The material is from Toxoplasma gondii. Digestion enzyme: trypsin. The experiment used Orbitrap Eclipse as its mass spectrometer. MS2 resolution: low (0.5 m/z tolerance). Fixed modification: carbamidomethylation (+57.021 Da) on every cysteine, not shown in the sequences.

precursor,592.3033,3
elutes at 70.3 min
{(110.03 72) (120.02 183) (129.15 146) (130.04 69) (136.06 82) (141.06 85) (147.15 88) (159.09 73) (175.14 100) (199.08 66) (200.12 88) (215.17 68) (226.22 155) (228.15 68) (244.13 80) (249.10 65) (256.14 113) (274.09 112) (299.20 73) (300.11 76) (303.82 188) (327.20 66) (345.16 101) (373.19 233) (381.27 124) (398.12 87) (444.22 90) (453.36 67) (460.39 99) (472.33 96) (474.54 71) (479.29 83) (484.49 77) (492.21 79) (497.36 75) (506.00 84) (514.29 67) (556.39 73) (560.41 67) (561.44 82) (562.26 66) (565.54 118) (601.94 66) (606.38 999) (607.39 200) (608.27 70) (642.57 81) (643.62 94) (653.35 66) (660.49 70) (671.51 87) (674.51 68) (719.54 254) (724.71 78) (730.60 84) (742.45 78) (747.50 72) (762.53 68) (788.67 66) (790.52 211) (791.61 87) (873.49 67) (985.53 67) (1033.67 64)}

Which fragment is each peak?
147.15 = y1 +K; 381.27 = y3 +FS; 606.38 = y5 +PQ; 303.82 = y5 2+; 719.54 = y6 +L; 790.52 = y7 +A; 460.39 = y8 2+ +E; 1033.67 = y9 +N; 159.09 = b2 +GT; 274.09 = b3 +D; 373.19 = b4 +V; 472.33 = b5 +V; 671.51 = b7 +QA; 742.45 = b8 +A; 985.53 = b10 +NE; 129.15 = y1-H2O; 643.62 = y12-H2O 2+; 141.06 = b2-H2O; 256.14 = b3-H2O; 653.35 = b7-H2O; 762.53 = b15-H2O 2+; 120.02 = imm F; 607.39 = y5 isotope; 791.61 = y7 isotope

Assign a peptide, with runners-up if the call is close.
GTDVVQAANEALPQFSK (near certain)

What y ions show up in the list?
y1, y3, y5, y6, y7, y8 and y9.

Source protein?
Sodium/hydrogen exchanger NHE2 (TGME49_299060, A0A125YQE3), residues 491 to 507.

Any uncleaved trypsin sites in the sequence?
None.

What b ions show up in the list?
b2, b3, b4, b5, b7, b8 and b10.